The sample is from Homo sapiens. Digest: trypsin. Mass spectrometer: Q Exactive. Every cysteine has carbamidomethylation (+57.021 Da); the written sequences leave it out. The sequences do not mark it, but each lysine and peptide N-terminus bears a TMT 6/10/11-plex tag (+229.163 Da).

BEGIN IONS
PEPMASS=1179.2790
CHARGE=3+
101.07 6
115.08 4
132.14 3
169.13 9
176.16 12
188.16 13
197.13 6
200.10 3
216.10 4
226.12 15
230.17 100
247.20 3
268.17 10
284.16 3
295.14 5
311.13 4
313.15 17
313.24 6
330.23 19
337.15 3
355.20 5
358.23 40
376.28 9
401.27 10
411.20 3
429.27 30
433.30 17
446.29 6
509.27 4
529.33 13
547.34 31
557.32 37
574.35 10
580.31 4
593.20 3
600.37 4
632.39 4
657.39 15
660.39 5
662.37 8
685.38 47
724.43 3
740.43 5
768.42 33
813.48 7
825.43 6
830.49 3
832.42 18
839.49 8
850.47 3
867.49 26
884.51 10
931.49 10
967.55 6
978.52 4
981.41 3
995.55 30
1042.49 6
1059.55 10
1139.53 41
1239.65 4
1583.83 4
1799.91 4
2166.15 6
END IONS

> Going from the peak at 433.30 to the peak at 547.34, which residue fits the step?
The spacing of 114.04 matches asparagine (N), whose residue mass is 114.04.

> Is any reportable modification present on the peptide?
Yes. Present: oxidation on M5.

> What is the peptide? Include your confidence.
QAQQM[+15.9949]VQPQSPVAVSQSKPGCYDNGK [almost certain]

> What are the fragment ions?
- 169.13: internal PV-CO
- 197.13: internal PV
- 200.10: internal AQ
- 216.10: internal QS
- 226.12: internal QP
- 230.17: tag ion
- 268.17: internal PVA
- 284.16: internal SPV
- 295.14: internal PQS-H2O
- 313.15: internal PQS
- 330.23: a1
- 355.20: internal SPVA
- 358.23: b1
- 376.28: y1
- 401.27: a2
- 429.27: b2
- 433.30: y2
- 509.27: internal PQSPV
- 529.33: a3
- 547.34: y3
- 557.32: b3
- 580.31: internal PQSPVA
- 593.20: internal PGCYD
- 657.39: a4
- 660.39: internal SQSK
- 662.37: y4
- 685.38: b4
- 768.42: b5-CH4SO
- 825.43: y5
- 832.42: b5
- 867.49: b6-CH4SO
- 931.49: b6
- 995.55: b7-CH4SO
- 1042.49: y7
- 1059.55: b7
- 1139.53: y8
- 1583.83: y10